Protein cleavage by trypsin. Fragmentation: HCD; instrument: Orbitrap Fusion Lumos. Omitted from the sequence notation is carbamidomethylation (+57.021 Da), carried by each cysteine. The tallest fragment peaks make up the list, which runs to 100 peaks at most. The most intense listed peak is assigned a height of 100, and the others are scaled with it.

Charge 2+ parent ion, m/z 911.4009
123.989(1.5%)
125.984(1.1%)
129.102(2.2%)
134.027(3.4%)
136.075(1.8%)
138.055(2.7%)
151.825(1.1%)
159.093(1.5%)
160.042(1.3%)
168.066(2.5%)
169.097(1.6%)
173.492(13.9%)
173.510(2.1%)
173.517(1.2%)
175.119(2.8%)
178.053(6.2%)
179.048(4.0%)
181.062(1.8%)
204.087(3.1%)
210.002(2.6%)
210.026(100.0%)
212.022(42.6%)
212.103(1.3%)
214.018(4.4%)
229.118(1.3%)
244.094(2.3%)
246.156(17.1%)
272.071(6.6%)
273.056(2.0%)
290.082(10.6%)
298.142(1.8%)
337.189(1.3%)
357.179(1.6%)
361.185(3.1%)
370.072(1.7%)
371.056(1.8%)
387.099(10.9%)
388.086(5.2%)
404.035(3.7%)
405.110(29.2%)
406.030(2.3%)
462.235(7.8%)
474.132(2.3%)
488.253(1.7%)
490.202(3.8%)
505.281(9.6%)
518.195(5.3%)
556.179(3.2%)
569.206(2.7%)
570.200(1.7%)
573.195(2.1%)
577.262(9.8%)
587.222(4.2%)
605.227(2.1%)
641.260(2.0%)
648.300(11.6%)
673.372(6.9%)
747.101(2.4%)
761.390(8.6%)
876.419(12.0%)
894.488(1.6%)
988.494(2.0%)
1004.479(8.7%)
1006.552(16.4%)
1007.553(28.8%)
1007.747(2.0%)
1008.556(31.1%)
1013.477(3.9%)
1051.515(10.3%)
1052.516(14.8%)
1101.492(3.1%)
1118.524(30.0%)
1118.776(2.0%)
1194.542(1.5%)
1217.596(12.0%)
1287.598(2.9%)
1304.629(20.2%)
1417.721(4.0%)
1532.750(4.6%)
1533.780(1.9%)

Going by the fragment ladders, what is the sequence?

The 2+ precursor at m/z 911.4009 corresponds to a neutral mass of 1820.787 Da.

In the y series, reading runs from the C-terminus and begins at water plus a proton (19.018):
y1 175.119: +156.101 = R
y2 246.156: +71.037 = A
y3 361.185: +115.029 = D
y4 462.235: +101.050 = T
y5 577.262: +115.027 = D
y6 648.300: +71.038 = A
y7 761.390: +113.090 = L/I
y8 876.419: +115.029 = D
y9 1004.479: +128.060 = Q
y10 1118.524: +114.045 = N
y11 1217.596: +99.072 = V
y12 1304.629: +87.033 = S
y13 1417.721: +113.092 = L/I
y14 1532.750: +115.029 = D
Remainder from the last y ion to MH+: 289.04 = a stretch of undetermined residues

b series read N-terminus first; origin at a proton (1.007):
b2 290.082: +289.075 = perhaps C(+57.02) + E (order unknown)
b3 405.110: +115.028 = D
b4 518.195: +113.085 = L/I
b5 605.227: +87.032 = S

The steps fix (289.075 Da)DLSVNQDLADTDAR, where a mass stands for residues that they leave open. Leu and Ile weigh the same, so both are written L.

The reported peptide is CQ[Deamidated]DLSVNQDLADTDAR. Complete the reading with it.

- C[Carbamidomethyl]Q[Deamidated]: calculated 289.073, observed 289.075
The peptide's calculated mass is 1820.785 Da.

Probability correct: 0.99
Fragment ions:
* 1118.524 = y(10)
* 405.110 = b(3)
* 1304.629 = y(12)
* 246.156 = y(2)
* 1217.596 = y(11)
* 876.419 = y(8)
* 648.300 = y(6)
* 387.099 = b(3)-H2O
* 290.082 = b(2)
* 577.262 = y(5)
* 1004.479 = y(9)
* 761.390 = y(7)
* 462.235 = y(4)
* 272.071 = b(2)-H2O
* 518.195 = b(4)
* 388.086 = b(3)-NH3
* 1532.750 = y(14)
* 587.222 = b(5)-H2O
* 1417.721 = y(13)
* 490.202 = a(4)
* 1101.492 = y(10)-NH3
* 361.185 = y(3)
* 1287.598 = y(12)-NH3
* 175.119 = y(1)
* 605.227 = b(5)
* 273.056 = b(2)-NH3
* 357.179 = int. QDL